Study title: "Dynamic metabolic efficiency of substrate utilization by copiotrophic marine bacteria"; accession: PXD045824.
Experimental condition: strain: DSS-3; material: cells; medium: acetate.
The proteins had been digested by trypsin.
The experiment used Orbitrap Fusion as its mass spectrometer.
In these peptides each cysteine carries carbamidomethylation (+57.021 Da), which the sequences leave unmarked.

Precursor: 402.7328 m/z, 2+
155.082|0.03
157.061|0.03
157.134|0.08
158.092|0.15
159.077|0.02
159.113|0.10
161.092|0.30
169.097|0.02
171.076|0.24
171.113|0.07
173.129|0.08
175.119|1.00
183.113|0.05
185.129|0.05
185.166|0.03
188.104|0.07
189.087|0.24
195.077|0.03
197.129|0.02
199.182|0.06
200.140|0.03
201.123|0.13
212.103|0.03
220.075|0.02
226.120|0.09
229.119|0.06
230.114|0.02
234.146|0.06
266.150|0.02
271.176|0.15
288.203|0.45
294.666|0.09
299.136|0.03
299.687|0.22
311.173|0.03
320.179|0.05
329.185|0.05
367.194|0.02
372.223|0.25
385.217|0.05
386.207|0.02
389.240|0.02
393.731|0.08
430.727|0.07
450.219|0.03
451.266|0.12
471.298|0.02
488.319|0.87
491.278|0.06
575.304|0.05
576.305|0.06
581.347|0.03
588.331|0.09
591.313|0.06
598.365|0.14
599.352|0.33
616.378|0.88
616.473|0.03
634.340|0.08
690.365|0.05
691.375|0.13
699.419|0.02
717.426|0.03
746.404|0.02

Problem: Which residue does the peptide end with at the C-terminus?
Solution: Arginine, i.e. R.

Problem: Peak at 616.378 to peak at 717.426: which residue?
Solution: Gap of 101.048 observed, consistent with residue mass 101.048 for threonine (T).

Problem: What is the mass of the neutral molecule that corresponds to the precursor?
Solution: 803.451 Da, where the mass equals 2 times (m/z − 1.00728).

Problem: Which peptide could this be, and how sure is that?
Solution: STQSLLR
Confidence: 99%
Next best: none

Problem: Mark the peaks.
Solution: y1-NH3 = 158.092; a2 = 161.092; b2-H2O = 171.076; int SL-CO = 173.129; y1 = 175.119; int SL-H2O = 183.113; b2 = 189.087; int SL = 201.123; int TQ-H2O = 212.103; int TQ = 230.114; y2-NH3 = 271.176; y2 = 288.203; b3-H2O = 299.136; y5-H2O(2+) = 299.687; parent-H2O(2+) = 393.731; y4-NH3 = 471.298; y4 = 488.319; y5-H2O = 598.365; y5-NH3 = 599.352; y5 = 616.378; y6-H2O = 699.419; y6 = 717.426

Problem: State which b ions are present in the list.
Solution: b2.

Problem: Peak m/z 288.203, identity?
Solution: m/z 288.203 is due to y2, that is, the last 2 residues (LR), charge 1+.

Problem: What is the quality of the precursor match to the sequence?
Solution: Theoretical m/z = 402.7323, thus error = +1.2 ppm.